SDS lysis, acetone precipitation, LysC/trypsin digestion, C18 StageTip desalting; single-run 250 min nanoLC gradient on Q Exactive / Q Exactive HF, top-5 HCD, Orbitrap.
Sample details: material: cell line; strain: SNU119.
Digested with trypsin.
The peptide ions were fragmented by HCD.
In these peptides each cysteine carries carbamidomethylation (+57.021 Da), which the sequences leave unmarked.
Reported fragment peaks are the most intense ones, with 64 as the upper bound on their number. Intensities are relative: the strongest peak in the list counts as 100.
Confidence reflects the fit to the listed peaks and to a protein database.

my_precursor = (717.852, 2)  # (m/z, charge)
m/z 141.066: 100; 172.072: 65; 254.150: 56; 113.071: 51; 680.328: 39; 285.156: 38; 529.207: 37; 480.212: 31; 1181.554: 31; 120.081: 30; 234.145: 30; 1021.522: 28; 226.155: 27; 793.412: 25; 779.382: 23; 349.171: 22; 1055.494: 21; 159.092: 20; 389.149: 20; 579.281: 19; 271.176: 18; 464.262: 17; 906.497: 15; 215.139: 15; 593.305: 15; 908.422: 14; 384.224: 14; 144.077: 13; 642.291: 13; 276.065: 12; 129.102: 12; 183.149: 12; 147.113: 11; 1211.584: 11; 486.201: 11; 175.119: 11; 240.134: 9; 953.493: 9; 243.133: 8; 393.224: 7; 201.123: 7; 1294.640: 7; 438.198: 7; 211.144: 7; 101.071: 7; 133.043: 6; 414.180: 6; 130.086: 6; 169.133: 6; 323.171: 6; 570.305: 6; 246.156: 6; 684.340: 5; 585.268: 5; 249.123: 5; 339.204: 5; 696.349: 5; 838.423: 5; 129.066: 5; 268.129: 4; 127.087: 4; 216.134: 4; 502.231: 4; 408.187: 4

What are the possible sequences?
[Carbamyl]-PLCDLLTVMDSK
Probability correct: 0.99

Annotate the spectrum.
113.07 a1 | 129.10 y1-H2O | 130.09 y1-NH3 | 133.04 imm C(cam) | 141.07 b1 | 147.11 y1 | 201.12 int TV | 215.14 int LT | 216.13 y2-H2O | 226.16 a2 | 234.15 y2 | 254.15 b2 | 276.07 int CD | 349.17 y3 | 389.15 int LCD | 414.18 b3 | 480.21 y4 | 502.23 int LCDL | 529.21 b4 | 579.28 y5 | 642.29 b5 | 680.33 y6 | 793.41 y7 | 906.50 y8 | 1021.52 y9 | 1181.55 y10 | 1294.64 y11

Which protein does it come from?
Importin subunit alpha-5 (KPNA1, P52294), residues 427 to 438 (other genes whose proteins hold it: 2).

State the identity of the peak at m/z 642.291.
It is b5 at m/z 642.291: the first 5 residues (PLCDL), charge 1+.

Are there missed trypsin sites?
Zero.